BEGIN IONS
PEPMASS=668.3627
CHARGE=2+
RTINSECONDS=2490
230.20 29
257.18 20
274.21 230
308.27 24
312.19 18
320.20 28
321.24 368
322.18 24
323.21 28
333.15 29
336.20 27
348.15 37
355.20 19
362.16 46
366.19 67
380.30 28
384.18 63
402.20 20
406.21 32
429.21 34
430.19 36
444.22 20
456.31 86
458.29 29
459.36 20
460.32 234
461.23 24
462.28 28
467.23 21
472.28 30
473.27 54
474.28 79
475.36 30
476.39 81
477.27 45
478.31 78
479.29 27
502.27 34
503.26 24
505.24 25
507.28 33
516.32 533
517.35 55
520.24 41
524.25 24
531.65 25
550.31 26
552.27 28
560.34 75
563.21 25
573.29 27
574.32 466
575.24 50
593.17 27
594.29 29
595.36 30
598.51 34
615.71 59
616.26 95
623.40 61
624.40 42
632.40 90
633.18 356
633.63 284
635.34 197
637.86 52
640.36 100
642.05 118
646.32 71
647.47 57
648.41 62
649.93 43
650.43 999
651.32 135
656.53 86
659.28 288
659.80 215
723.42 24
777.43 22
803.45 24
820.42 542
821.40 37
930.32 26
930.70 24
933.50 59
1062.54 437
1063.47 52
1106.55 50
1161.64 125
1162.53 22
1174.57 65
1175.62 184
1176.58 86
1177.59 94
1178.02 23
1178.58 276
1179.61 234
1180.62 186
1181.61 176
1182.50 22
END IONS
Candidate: (tmtpro)-TNQGDIEVR
Conf.: 99%
PTMs: a TMTpro tag on the N-terminus
Theoretical neutral mass: 1334.7115 Da
Precursor mass error: -0.5 ppm
Intensity explained: 26%
Bonds covered: 7 of 8
Observed mass: 1334.711 Da
Peak identities: 274.21 [y(2)], 516.32 [y(4)], 406.21 [b(1)], 520.24 [b(2)], 648.41 [b(3)], 820.42 [b(5)], 933.50 [b(6)], 1062.54 [b(7)], 1161.64 [b(8)], 257.18 [y(2)-17], 502.27 [b(2)-18], 803.45 [b(5)-17], 659.28 [precursor-18(2+)], 517.35 [y(4) iso1], 821.40 [b(5) iso1], 1063.47 [b(7) iso1], 1162.53 [b(8) iso1]

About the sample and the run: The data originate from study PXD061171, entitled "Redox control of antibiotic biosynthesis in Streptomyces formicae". The material is from Streptomyces formicae. Experimental condition: material: whole-cell biomass; medium: SFM agar; time: 5 days growth. Proteolysis: trypsin. Instrument: Orbitrap Eclipse (fragmentation by CID). Low-resolution MS/MS; allow 0.5 m/z on fragment masses.